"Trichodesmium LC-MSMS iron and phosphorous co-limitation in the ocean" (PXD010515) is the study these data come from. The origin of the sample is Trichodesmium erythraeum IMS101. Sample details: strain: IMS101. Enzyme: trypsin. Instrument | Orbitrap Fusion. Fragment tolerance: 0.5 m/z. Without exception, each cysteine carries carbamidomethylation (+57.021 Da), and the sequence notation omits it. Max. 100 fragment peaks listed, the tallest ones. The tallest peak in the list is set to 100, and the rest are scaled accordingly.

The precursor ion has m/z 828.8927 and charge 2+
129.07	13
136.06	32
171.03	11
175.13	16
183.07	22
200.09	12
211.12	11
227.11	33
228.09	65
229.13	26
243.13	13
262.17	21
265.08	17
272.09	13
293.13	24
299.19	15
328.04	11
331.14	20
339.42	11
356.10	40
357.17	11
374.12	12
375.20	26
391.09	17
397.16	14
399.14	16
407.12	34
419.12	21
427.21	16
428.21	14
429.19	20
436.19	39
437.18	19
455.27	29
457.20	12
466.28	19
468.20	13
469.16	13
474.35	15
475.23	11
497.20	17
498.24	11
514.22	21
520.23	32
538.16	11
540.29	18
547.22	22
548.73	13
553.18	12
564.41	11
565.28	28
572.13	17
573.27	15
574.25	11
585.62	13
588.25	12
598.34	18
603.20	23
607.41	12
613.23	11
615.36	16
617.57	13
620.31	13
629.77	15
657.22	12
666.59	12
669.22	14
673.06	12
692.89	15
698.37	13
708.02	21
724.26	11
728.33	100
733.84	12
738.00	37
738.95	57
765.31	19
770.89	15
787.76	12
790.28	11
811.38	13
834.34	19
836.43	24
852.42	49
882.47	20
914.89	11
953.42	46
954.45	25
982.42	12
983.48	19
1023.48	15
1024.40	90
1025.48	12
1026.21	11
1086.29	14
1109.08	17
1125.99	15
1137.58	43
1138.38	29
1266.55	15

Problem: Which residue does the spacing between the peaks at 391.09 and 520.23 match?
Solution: A gap of 129.14 fits glutamate (E), residue mass 129.04.

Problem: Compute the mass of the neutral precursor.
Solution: A neutral mass of 1655.771 Da follows from (m/z − 1.00728) × 2.

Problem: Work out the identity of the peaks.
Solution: 436.19 y3+ +CEK, 565.28 y4+ +E, 765.31 y6+ +TV, 852.42 y7+ +S, 953.42 y8+ +T, 1024.40 y9+ +A, 1137.58 y10+ +I, 1266.55 y11+ +E, 228.09 b2+ +LN, 391.09 b3+ +Y, 520.23 b4+ +E, 129.07 y1-H2O+, 419.12 y3-NH3+, 547.22 y4-H2O+, 834.34 y7-H2O+, 211.12 b2-NH3+, 374.12 b3-NH3+, 615.36 b5-H2O+, 200.09 a2+, 136.06 Y immonium, 954.45 y8+ M+1, 1025.48 y9+ M+1

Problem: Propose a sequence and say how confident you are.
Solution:
1. LNYEIATSTVECEK: 0.99

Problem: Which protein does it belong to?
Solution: FAD dependent oxidoreductase (Tery_2018, Q113Q8), residues 249 to 262.

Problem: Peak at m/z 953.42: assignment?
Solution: It is y8+ at m/z 953.42: the last 8 residues (TSTVECEK), charge 1+.

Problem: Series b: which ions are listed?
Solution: b2, b3 and b4.

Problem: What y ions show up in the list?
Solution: y3, y4, y6, y7, y8, y9, y10 and y11.